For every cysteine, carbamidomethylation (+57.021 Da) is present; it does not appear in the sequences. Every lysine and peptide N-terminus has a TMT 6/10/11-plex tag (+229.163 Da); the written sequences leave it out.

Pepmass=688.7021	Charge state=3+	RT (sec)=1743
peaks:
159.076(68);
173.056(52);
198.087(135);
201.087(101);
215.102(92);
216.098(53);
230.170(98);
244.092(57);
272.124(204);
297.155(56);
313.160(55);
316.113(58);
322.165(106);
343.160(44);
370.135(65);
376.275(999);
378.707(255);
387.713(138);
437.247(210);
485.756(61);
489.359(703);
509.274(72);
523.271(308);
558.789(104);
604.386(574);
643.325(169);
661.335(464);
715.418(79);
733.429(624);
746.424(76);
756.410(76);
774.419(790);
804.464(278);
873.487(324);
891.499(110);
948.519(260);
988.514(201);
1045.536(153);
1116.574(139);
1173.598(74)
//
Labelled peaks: {"internal SA": 159.076, "internal DG": 173.056, "internal AGS-H2O": 198.087, "internal AE": 201.087, "internal VD": 215.102, "internal AGS": 216.098, "intact tag": 230.170, "internal DGA": 244.092, "internal VDG": 272.124, "internal AED": 316.113, "internal VDGA": 343.160, "y_1": 376.275, "y_6-H2O(2+)": 437.247, "y_2": 489.359, "y_3": 604.386, "b_4-H2O": 643.325, "b_4": 661.335, "y_4-H2O": 715.418, "y_4": 733.429, "a_5": 746.424, "b_5-H2O": 756.410, "b_5": 774.419, "y_5": 804.464, "b_6": 873.487, "y_6": 891.499, "y_7": 948.519, "b_7": 988.514, "b_8": 1045.536, "b_9": 1116.574, "b_10": 1173.598}
Interpretation: ENSTIVDGAGSAEDIK 99%
Modified residues: only the fixed ones; Calculated monoisotopic mass: 2063.0788 Da; Precursor error: +2.7 ppm; Bonds covered: 12 of 15; Source protein: Chaperonin GroEL (groL, A0A6P1ZMB9); Residues: 327-342; Taxon: Oceanidesulfovibrio marinus; Neutral mass: 2063.084 Da; Order not shown by the fragments: E1-T4

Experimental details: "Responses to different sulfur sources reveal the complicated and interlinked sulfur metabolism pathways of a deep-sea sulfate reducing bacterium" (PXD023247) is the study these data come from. Species of origin: Oceanidesulfovibrio marinus. Conditions of this sample: run type: fraction series; strain: CS1; material: cells. Peptides were generated by digestion with trypsin. MS/MS on Q Exactive Plus, fragmentation by HCD.